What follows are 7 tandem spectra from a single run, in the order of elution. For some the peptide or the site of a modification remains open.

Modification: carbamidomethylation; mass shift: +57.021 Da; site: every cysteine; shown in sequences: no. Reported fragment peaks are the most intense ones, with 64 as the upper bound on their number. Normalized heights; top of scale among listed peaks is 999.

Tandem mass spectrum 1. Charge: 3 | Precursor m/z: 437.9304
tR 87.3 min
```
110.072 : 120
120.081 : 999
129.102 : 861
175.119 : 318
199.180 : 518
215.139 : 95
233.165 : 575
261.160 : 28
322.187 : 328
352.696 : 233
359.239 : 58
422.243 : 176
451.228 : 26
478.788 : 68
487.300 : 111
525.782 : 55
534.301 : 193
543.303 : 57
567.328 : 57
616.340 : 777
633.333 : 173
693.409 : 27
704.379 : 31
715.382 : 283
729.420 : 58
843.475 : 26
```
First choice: LIELKNNQLAR
Match confidence: 99%
Residues the ladder does not order: L9-A10
Identified fragments:
```
110.072 : 120 = unknown
120.081 : 999 = unknown
129.102 : 861 = unknown
175.119 : 318 = y1
199.180 : 518 = a2
215.139 : 95 = unknown
233.165 : 575 = unknown
261.160 : 28 = unknown
322.187 : 328 = unknown
352.696 : 233 = unknown
359.239 : 58 = y3
422.243 : 176 = y7++
451.228 : 26 = unknown
478.788 : 68 = y8++
487.300 : 111 = y4
525.782 : 55 = unknown
534.301 : 193 = y9-H2O++
543.303 : 57 = y9++
567.328 : 57 = unknown
616.340 : 777 = unknown
633.333 : 173 = unknown
693.409 : 27 = unknown
704.379 : 31 = unknown
715.382 : 283 = y6
729.420 : 58 = unknown
843.475 : 26 = y7
```

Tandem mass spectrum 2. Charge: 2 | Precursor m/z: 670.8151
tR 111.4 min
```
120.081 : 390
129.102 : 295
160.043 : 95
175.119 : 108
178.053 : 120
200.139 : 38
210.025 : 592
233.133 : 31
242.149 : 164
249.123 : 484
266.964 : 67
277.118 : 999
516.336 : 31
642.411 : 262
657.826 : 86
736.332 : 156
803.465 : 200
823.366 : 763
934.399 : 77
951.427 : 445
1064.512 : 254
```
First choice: FELQSGENFNR
Match confidence: 99%
Residues the ladder does not order: F1-E2, G6-N10
Identified fragments:
```
120.081 : 390 = immonium F
129.102 : 295 = unknown
160.043 : 95 = unknown
175.119 : 108 = y1
178.053 : 120 = unknown
200.139 : 38 = unknown
210.025 : 592 = unknown
233.133 : 31 = unknown
242.149 : 164 = LQ internal
249.123 : 484 = a2
266.964 : 67 = unknown
277.118 : 999 = b2
516.336 : 31 = unknown
642.411 : 262 = unknown
657.826 : 86 = unknown
736.332 : 156 = y6
803.465 : 200 = unknown
823.366 : 763 = y7
934.399 : 77 = y8-NH3
951.427 : 445 = y8
1064.512 : 254 = y9
```

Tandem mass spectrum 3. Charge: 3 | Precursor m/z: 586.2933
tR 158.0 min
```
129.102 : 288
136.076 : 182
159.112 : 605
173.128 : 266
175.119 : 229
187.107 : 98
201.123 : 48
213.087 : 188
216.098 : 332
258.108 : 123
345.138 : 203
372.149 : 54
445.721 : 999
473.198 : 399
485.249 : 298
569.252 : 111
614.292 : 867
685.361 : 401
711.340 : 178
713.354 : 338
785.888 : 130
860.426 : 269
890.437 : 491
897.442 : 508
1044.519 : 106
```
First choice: SVVRENPDFVEYFR
Match confidence: 99%
Residues the ladder does not order: S1-V2, V3-N6, P7-D8, Y12-F13
Identified fragments:
```
129.102 : 288 = unknown
136.076 : 182 = immonium Y
159.112 : 605 = a2
173.128 : 266 = unknown
175.119 : 229 = y1
187.107 : 98 = b2
201.123 : 48 = unknown
213.087 : 188 = PD internal
216.098 : 332 = unknown
258.108 : 123 = unknown
345.138 : 203 = unknown
372.149 : 54 = unknown
445.721 : 999 = unknown
473.198 : 399 = unknown
485.249 : 298 = y3
569.252 : 111 = unknown
614.292 : 867 = y4
685.361 : 401 = b6
711.340 : 178 = unknown
713.354 : 338 = y5
785.888 : 130 = y12++
860.426 : 269 = y6
890.437 : 491 = unknown
897.442 : 508 = b8
1044.519 : 106 = unknown
```

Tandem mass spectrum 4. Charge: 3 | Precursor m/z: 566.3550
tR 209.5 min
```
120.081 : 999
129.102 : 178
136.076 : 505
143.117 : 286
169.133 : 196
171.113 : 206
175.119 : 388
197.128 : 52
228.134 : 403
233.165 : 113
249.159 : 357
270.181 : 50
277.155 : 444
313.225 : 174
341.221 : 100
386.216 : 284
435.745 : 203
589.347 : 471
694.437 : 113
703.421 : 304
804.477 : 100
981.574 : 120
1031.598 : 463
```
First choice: VAGLVLLGAVTPVFGKR
Match confidence: 90%
Residues the ladder does not order: V1-A2, V5-L7, G8-V10, P12-K16
Identified fragments:
```
120.081 : 999 = immonium F
129.102 : 178 = unknown
136.076 : 505 = unknown
143.117 : 286 = a2
169.133 : 196 = PV-CO internal
171.113 : 206 = b2
175.119 : 388 = y1
197.128 : 52 = PV internal
228.134 : 403 = b3
233.165 : 113 = unknown
249.159 : 357 = unknown
270.181 : 50 = GLV internal
277.155 : 444 = unknown
313.225 : 174 = a4
341.221 : 100 = b4
386.216 : 284 = unknown
435.745 : 203 = unknown
589.347 : 471 = y5-NH3
694.437 : 113 = unknown
703.421 : 304 = y6
804.477 : 100 = y7
981.574 : 120 = unknown
1031.598 : 463 = y10
```

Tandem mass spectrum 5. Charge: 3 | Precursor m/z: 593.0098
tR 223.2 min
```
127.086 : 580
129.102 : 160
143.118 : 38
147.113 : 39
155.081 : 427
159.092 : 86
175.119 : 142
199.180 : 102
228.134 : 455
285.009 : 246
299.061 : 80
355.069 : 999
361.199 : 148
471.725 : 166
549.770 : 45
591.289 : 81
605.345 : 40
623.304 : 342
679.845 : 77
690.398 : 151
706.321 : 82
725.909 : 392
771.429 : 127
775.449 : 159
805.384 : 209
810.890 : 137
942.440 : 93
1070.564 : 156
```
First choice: GGIVAAVCHGVVGLLNIK
Match confidence: 90%
Residues the ladder does not order: G1-I3, A6-V7, C8-I17
Identified fragments:
```
127.086 : 580 = unknown
129.102 : 160 = y1-H2O
143.118 : 38 = unknown
147.113 : 39 = y1
155.081 : 427 = unknown
159.092 : 86 = unknown
175.119 : 142 = unknown
199.180 : 102 = unknown
228.134 : 455 = b3
285.009 : 246 = unknown
299.061 : 80 = unknown
355.069 : 999 = unknown
361.199 : 148 = unknown
471.725 : 166 = unknown
549.770 : 45 = unknown
591.289 : 81 = unknown
605.345 : 40 = y11++
623.304 : 342 = unknown
679.845 : 77 = unknown
690.398 : 151 = y13++
706.321 : 82 = unknown
725.909 : 392 = y14++
771.429 : 127 = unknown
775.449 : 159 = y15++
805.384 : 209 = unknown
810.890 : 137 = unknown
942.440 : 93 = unknown
1070.564 : 156 = unknown
```

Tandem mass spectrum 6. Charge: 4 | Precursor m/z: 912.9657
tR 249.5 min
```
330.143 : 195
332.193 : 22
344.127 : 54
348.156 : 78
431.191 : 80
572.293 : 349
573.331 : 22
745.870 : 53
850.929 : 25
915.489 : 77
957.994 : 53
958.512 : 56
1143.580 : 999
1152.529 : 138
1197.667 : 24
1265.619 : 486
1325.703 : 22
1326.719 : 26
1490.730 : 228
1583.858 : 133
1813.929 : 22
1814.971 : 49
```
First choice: LLADCEAHIELPQPLITPYSMLPMDVQGALANK
Match confidence: 90%
Residues the ladder does not order: L1-E10, P12-Q13, P14-L15, P18-L22, P23-M24, D25-Q27, G28-L30, A31-K33
Identified fragments:
```
330.143 : 195 = PYS-H2O internal
332.193 : 22 = y3
344.127 : 54 = PMD internal
348.156 : 78 = PYS internal
431.191 : 80 = unknown
572.293 : 349 = y11++
573.331 : 22 = y6
745.870 : 53 = b13++
850.929 : 25 = b15++
915.489 : 77 = y9
957.994 : 53 = b17++
958.512 : 56 = unknown
1143.580 : 999 = y11
1152.529 : 138 = b10
1197.667 : 24 = unknown
1265.619 : 486 = b11
1325.703 : 22 = unknown
1326.719 : 26 = unknown
1490.730 : 228 = b13
1583.858 : 133 = unknown
1813.929 : 22 = b16
1814.971 : 49 = unknown
```

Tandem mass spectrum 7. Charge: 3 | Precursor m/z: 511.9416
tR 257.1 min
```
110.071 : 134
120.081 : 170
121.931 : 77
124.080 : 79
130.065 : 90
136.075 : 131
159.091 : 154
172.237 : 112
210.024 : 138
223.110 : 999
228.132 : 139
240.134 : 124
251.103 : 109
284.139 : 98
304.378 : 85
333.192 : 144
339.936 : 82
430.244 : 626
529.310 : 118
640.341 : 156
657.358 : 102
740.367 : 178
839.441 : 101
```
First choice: SYLDWLVQVPWK
Match confidence: 45%
Not ruled out: SYIDWLVQVPWK 45%
The sequence fits with Ile and with Leu.
Identified fragments (top candidate):
```
110.071 : 134 = unknown
120.081 : 170 = unknown
121.931 : 77 = unknown
124.080 : 79 = unknown
130.065 : 90 = unknown
136.075 : 131 = immonium Y
159.091 : 154 = immonium W
172.237 : 112 = unknown
210.024 : 138 = unknown
223.110 : 999 = a2
228.132 : 139 = VQ internal
240.134 : 124 = unknown
251.103 : 109 = b2
284.139 : 98 = PW internal
304.378 : 85 = unknown
333.192 : 144 = y2
339.936 : 82 = unknown
430.244 : 626 = y3
529.310 : 118 = y4
640.341 : 156 = y5-NH3
657.358 : 102 = unknown
740.367 : 178 = unknown
839.441 : 101 = unknown
```

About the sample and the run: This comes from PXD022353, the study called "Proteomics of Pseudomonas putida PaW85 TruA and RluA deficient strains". Biological source: Pseudomonas putida KT2440. Experimental condition: strain: PaW85 (KT2440 isogenic); material: whole cells; genotype: truA deletion; medium: M9 glucose + casamino acids; time: mid-log phase. The proteins had been digested by trypsin. Recorded on LTQ Orbitrap XL.